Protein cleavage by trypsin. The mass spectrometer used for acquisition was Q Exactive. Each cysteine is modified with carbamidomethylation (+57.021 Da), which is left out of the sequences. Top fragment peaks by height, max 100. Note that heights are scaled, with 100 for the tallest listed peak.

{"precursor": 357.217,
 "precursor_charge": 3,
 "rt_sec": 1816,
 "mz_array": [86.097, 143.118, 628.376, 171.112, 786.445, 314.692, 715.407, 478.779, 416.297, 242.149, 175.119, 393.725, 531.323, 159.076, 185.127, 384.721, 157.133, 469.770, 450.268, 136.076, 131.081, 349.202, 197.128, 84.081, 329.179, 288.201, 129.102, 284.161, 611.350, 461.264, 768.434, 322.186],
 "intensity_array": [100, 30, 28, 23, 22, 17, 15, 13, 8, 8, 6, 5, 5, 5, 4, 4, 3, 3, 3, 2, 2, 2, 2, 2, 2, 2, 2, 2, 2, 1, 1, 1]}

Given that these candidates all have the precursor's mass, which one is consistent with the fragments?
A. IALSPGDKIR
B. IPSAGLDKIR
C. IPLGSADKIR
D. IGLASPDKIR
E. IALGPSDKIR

D, that is, IGLASPDKIR. Matches (b and y ions) = 6 for A, 5 for B, 5 for C, 12 for D and 7 for E.

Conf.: 99%
Annotation: 84.081 is K-NH3 immonium, 86.097 is L/I immonium, 131.081 is AS-CO internal, 143.118 is a2, 157.133 is LA-CO internal, 159.076 is AS internal, 171.112 is b2, 175.119 is y1, 185.127 is LA internal, 242.149 is GLA internal, 288.201 is y2, 314.692 is y5 2+, 329.179 is GLAS internal, 349.202 is y6-H2O 2+, 384.721 is y7-H2O 2+, 393.725 is y7 2+, 416.297 is y3, 450.268 is y8 2+, 469.770 is y9-H2O 2+, 478.779 is y9 2+, 531.323 is y4, 611.350 is y5-NH3, 628.376 is y5, 715.407 is y6, 768.434 is y7-H2O, 786.445 is y7